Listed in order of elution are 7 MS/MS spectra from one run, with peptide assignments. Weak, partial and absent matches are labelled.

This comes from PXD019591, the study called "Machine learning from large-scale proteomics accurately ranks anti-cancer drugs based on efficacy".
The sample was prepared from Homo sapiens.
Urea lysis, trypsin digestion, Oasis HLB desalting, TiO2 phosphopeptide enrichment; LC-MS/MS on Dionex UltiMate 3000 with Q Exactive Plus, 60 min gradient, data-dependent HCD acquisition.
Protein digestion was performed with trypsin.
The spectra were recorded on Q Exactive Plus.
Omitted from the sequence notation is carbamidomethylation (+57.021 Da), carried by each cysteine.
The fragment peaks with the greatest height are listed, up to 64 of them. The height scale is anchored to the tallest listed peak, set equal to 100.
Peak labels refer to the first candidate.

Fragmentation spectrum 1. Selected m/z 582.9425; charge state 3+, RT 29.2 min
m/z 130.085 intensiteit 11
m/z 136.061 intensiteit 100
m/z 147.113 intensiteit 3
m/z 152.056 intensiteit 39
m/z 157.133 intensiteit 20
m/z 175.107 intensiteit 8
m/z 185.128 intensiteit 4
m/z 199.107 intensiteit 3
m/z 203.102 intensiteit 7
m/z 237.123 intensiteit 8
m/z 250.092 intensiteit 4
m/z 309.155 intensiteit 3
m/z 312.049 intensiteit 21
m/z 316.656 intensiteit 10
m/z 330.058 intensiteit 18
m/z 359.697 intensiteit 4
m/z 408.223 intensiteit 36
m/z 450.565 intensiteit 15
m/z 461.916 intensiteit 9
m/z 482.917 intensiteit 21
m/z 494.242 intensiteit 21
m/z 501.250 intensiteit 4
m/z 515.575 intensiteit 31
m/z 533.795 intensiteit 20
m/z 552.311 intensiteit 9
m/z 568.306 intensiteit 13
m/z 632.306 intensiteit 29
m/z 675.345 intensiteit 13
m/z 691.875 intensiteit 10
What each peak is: y14+++ (515.575), y6+ (632.306), y13-H3PO4++ (675.345), y6-CH4SO+ (568.306), y1-NH3+ (130.085), y6++ (316.656), a2+ (175.107), b2+ (203.102), y1+ (147.113)
Rank 1: TTPPTQKPPS(+79.97)PPM(+15.99)SGK (good); or TTPPT(+79.97)QKPPSPPM(+15.99)SGK (speculative)

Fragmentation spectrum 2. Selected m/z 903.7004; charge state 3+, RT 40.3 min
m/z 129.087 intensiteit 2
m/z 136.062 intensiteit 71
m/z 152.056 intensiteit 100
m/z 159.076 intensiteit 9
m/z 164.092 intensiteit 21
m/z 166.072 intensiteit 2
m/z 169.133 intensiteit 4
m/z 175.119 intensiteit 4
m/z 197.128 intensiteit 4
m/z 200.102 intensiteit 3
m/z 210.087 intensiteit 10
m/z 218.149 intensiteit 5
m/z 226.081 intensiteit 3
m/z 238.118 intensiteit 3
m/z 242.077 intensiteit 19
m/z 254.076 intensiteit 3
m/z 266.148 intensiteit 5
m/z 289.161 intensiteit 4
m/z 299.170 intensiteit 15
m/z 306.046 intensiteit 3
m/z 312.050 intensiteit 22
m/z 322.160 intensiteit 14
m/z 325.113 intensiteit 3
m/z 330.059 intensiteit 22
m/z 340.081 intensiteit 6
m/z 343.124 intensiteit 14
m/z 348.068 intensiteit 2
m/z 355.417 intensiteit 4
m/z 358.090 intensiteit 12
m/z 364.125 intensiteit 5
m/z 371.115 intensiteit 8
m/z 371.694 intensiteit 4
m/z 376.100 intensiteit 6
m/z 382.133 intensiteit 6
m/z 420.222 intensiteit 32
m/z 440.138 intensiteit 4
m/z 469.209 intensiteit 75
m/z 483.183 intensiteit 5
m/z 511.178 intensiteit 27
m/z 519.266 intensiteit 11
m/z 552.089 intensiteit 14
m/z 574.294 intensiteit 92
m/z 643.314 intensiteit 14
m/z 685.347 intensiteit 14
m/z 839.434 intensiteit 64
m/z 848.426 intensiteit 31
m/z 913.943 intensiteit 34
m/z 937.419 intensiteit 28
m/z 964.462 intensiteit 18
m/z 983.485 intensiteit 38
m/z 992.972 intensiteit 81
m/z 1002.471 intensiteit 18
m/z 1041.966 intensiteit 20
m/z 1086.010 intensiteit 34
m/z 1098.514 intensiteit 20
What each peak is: y5+ (574.294), y20-H3PO4++ (992.972), y8++ (469.209), y8-H3PO4+ (839.434), y10-H3PO4+ (983.485), y22-H3PO4++ (1086.010), y18-H3PO4++ (913.943), y8-H3PO4++ (420.222), y17-H3PO4++ (848.426), y8+ (937.419), y11-H3PO4+ (1098.514), y20++ (1041.966), y19-H3PO4++ (964.462), y6-H3PO4++ (322.160), b4-H3PO4+ (343.124), y6-H3PO4+ (643.314), b2+ (159.076), int. PVS(+79.97) (364.125), y2+ (289.161), y1+ (175.119), int. PV (197.128), int. PV-CO (169.133), y7-H3PO4++ (371.694)
Rank 1: ASS(+79.97)DGEGTMSRPASVDGSPVS(+79.97)PSTNR (good); or AS(+79.97)SDGEGTMSRPASVDGSPVS(+79.97)PSTNR (speculative)

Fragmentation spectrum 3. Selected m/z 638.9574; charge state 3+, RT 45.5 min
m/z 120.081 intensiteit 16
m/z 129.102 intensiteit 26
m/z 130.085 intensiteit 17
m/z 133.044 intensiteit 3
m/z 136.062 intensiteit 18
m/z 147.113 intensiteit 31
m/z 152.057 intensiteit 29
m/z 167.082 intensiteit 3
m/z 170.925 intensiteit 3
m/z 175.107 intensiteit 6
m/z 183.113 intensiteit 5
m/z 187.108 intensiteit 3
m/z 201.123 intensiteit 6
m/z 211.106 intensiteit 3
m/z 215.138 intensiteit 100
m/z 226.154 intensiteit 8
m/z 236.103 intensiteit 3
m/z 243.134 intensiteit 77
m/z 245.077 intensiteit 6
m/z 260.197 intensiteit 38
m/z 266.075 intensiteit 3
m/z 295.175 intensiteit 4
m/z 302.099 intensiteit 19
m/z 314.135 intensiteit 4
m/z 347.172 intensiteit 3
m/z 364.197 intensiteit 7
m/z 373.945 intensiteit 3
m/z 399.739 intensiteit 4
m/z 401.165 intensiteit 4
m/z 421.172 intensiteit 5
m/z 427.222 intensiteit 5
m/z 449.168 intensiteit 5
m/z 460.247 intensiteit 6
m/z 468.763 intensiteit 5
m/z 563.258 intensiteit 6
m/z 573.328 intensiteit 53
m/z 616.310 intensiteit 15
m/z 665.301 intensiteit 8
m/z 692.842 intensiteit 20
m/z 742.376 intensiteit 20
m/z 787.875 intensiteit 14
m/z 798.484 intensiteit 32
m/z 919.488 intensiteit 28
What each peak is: a2+ (215.138), b2+ (243.134), y5+ (573.328), y2+ (260.197), y7+ (798.484), y1+ (147.113), y1-H2O+ (129.102), int. DEG (302.099), y1-NH3+ (130.085), immonium F (120.081), y11-H3PO4++ (616.310), y14-H3PO4++ (787.875), int. PK (226.154), y11++ (665.301), int. DE (245.077), y9++ (563.258), int. DEGF (449.168), int. PSEI (427.222), int. PSE (314.135), int. VDEG (401.165), y7++ (399.739), immonium C(cam) (133.044)
Rank 1: IEVDEGFCS(+79.97)PKPSEIK (good)

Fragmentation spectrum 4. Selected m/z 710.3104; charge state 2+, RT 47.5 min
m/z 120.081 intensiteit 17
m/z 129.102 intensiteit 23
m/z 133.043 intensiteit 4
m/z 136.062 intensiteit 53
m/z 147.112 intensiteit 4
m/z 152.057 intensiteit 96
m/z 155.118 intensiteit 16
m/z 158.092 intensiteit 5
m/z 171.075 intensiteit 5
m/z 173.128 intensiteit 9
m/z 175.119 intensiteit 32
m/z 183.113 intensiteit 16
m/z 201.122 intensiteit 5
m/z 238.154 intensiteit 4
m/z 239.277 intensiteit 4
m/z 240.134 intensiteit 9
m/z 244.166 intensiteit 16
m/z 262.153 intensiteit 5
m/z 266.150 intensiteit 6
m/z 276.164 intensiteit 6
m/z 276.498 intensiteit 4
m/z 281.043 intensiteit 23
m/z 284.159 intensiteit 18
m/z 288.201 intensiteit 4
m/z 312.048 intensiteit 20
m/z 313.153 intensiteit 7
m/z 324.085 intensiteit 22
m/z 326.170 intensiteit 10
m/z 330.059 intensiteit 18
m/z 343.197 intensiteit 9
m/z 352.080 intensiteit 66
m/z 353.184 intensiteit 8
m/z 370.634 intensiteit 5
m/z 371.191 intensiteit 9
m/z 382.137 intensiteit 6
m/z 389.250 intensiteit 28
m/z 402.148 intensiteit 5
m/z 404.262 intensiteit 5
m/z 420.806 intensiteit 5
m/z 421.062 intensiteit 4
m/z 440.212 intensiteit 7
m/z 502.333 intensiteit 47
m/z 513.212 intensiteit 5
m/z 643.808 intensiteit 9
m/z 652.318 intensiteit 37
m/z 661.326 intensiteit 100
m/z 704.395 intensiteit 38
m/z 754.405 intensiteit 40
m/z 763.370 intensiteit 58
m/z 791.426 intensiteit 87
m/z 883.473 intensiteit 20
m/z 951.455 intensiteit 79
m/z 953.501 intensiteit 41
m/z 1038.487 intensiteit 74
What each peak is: prec-H3PO4++ (661.326), y7+ (791.426), y8+ (951.455), y9+ (1038.487), y4+ (502.333), y6+ (704.395), y1+ (175.119), y3+ (389.250), b3-H3PO4+ (284.159), b2-H3PO4+ (183.113), b4-H3PO4+ (371.191), b3+ (382.137), y1-NH3+ (158.092), immonium C(cam) (133.043), y2+ (288.201)
Rank 1: S(+79.97)LTSCSSDITLR (good); or SLT(+79.97)SCSSDITLR (speculative)

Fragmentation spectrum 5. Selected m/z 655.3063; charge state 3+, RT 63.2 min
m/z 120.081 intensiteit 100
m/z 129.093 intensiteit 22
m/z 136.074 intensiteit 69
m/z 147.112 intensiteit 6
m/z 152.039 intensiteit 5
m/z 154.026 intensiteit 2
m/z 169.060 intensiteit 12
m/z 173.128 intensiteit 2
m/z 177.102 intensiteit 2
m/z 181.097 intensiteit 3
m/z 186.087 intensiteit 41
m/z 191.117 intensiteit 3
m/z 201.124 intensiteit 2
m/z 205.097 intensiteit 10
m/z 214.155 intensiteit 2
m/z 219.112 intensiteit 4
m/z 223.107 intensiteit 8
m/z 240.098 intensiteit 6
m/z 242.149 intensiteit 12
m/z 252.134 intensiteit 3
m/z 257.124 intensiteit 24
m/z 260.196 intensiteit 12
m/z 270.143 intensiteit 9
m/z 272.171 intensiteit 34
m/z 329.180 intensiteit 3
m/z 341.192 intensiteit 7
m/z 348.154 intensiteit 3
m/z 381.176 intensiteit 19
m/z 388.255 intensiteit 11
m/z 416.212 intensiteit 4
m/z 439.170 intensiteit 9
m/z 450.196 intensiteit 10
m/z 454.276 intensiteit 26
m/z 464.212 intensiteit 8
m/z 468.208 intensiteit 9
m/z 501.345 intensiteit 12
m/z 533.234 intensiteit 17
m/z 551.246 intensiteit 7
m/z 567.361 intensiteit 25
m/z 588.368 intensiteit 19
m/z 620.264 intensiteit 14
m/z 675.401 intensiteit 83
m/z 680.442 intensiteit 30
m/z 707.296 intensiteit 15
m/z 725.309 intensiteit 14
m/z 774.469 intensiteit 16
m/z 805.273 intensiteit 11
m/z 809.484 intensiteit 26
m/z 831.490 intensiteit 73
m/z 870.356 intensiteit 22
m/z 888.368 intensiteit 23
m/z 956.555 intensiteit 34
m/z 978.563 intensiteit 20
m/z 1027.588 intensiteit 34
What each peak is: immonium F (120.081), y6+ (675.401), y8+ (831.490), immonium Y (136.074), b9-H3PO4+ (888.368), y9+ (978.563), int. PPGE (381.176), y5+ (588.368), y7+ (774.469), b8-H3PO4+ (725.309), y2+ (260.196), int. LQ (242.149), b8-H2O+ (805.273), y3+ (388.255), int. FG (205.097), int. PPGES (468.208), y1+ (147.112), int. SSLQ (416.212), int. SLQ (329.180), int. PPG (252.134), int. FG-CO (177.102), int. SL-CO (173.128), int. LQ-CO (214.155), int. SL (201.124)
Rank 1: SST(+79.97)PPGESYFGVSSLQLK (tentative); or S(+79.97)STPPGESYFGVSSLQLK (speculative); or SS(+79.97)TPPGESYFGVSSLQLK (speculative); or SSTPPGES(+79.97)YFGVSSLQLK (speculative)

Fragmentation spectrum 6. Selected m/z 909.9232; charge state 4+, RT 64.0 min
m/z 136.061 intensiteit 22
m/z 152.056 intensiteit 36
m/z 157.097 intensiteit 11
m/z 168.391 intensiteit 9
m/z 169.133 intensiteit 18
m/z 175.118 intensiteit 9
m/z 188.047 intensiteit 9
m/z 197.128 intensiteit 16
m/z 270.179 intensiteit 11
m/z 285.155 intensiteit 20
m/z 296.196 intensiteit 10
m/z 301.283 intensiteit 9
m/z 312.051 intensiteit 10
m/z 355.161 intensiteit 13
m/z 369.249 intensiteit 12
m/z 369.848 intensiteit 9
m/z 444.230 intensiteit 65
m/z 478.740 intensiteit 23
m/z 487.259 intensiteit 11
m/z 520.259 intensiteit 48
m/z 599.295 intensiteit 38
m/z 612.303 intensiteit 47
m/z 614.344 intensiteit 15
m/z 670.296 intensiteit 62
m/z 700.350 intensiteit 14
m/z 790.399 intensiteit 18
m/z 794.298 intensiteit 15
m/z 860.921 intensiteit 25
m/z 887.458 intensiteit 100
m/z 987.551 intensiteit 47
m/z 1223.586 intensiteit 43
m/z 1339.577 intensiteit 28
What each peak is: y9+ (887.458), y9++ (444.230), y13++ (670.296), y13+ (1339.577), y10-H3PO4++ (478.740), int. PV-CO (169.133), y8+ (790.399), int. PV (197.128), b7+ (700.350), b4+ (369.249), b3+ (270.179), b2+ (157.097), int. PVV (296.196), y1+ (175.118)
Rank 1: VGLVEDSPSTAGDGDDSPVVSLTVPSTS(+79.97)PPSSSGLSR (good)

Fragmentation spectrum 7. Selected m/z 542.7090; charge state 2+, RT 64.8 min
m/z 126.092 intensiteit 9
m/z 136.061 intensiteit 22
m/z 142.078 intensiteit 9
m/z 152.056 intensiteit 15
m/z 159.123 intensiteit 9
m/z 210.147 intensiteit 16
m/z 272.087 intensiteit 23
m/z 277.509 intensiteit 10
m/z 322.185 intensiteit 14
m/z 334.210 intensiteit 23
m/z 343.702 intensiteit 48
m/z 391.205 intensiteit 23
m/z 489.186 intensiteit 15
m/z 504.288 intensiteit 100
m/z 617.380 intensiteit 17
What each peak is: y4-H3PO4+ (504.288), b3-H3PO4+ (272.087), y3-H3PO4+ (391.205), y5-H3PO4+ (617.380), y3+ (489.186), y2+ (322.185)
Rank 1: S(+79.97)DSLLS(+79.97)FR (tentative); or SDS(+79.97)LLS(+79.97)FR (speculative)